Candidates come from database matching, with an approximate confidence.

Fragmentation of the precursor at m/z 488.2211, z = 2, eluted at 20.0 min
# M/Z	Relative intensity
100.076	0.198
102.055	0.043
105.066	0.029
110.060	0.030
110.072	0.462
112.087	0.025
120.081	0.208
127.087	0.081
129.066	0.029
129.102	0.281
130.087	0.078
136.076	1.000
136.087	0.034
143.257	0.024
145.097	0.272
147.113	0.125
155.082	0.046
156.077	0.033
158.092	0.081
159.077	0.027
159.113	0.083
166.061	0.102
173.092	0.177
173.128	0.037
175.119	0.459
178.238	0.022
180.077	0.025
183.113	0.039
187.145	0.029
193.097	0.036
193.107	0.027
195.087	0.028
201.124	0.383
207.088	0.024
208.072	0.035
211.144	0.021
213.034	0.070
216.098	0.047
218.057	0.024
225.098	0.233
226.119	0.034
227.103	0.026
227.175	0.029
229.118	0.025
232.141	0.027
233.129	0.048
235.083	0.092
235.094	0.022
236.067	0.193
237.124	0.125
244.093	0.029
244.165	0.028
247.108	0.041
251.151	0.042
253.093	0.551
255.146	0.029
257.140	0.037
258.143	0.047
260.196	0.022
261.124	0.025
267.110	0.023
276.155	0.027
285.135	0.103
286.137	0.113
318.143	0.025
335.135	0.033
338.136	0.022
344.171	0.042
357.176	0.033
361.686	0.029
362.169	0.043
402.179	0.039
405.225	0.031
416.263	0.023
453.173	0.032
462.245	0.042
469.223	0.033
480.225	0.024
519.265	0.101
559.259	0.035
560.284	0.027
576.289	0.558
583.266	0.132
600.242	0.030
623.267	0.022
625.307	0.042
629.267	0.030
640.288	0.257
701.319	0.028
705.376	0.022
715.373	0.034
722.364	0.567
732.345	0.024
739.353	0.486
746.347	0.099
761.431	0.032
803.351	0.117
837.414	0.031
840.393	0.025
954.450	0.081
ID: ATYGNFM(ox)R
Probability: 0.98
Molecular formula: C42H62N12O13S
Theoretical neutral mass: 974.4280 Da
Precursor error: -0.4 ppm
Share of listed intensity explained: 41%
Bond coverage: 5 of 7
Protein's organism: Homo sapiens
Measured neutral mass: 974.428 Da
Order not fixed by the main ion series: A1-T2, F6-M7
Assigned peaks: [(175.119, "y1"), (469.223, "y3"), (583.266, "y4"), (640.288, "y5"), (803.351, "y6"), (402.179, "y6++"), (173.092, "b2"), (158.092, "y1-NH3"), (405.225, "y3-CH4SO"), (519.265, "y4-CH4SO"), (576.289, "y5-CH4SO"), (623.267, "y5-NH3"), (739.353, "y6-CH4SO"), (155.082, "b2-H2O"), (318.143, "b3-H2O"), (145.097, "a2"), (335.135, "YGN internal"), (112.087, "immonium R-NH3"), (120.081, "immonium F"), (136.076, "immonium Y")]

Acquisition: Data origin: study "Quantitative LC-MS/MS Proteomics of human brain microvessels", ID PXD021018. This one is from Homo sapiens. The sample: material: brain microvessels; extract: tryptic peptides (FASP). The peptides result from digestion with trypsin. Instrument: Q Exactive HF (fragmentation by HCD).